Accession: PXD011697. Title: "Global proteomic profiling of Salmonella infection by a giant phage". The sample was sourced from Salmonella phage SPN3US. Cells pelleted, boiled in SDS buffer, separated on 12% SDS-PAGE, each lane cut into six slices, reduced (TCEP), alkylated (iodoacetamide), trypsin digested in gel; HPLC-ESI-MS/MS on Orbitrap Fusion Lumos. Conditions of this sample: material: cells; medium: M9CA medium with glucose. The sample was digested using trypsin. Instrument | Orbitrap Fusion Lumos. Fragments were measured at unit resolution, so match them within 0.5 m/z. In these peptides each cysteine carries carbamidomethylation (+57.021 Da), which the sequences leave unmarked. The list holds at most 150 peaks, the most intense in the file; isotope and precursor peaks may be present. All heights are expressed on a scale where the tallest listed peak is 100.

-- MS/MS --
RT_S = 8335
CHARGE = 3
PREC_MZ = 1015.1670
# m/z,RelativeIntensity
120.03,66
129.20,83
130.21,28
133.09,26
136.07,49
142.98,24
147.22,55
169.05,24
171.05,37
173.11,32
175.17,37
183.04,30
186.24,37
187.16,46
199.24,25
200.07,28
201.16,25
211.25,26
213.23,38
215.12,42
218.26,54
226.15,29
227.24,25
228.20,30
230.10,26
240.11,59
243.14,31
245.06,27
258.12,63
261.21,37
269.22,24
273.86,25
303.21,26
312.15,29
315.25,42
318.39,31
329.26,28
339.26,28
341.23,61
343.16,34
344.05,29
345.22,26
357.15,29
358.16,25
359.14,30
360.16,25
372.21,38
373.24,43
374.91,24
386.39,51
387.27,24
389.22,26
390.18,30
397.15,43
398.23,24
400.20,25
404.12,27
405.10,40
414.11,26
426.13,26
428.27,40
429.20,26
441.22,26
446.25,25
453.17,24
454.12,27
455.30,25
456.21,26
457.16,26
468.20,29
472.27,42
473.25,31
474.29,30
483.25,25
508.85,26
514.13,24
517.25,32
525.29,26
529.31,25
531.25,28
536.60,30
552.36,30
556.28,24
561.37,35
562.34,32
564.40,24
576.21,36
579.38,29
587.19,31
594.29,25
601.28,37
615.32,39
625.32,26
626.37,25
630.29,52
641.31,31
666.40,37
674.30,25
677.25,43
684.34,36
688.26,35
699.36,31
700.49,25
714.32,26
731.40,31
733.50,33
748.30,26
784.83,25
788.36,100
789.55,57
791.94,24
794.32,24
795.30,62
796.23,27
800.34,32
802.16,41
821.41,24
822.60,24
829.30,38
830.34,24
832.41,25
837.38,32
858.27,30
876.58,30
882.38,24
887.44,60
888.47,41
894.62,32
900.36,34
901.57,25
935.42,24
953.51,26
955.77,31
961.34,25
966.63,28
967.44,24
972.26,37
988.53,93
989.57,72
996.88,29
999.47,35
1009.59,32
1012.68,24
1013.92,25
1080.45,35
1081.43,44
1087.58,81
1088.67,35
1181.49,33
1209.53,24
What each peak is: y1 (175.17), y4 (404.12), y5 (517.25), y6 (630.29), y7 (731.40), y8 (788.36), y9 (887.44), y10 (988.53), y11 (1087.58), b3^2 (218.26), b5 (677.25), b5^2 (339.26), b6 (837.38), y2-NH3 (245.06), y7-NH3 (714.32), immonium F (120.03), immonium Y (136.07), y8 isotope (789.55), y9 isotope (888.47), y10 isotope (989.57), y11 isotope (1088.67)
Ranked matches:
#1 YRDEICSFNDDIQGTAAVTVGTLIAASR (99%)
Monoisotopic mass: 3042.4717 Da
Error: +2.5 ppm
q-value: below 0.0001
Measured neutral mass: 3042.479 Da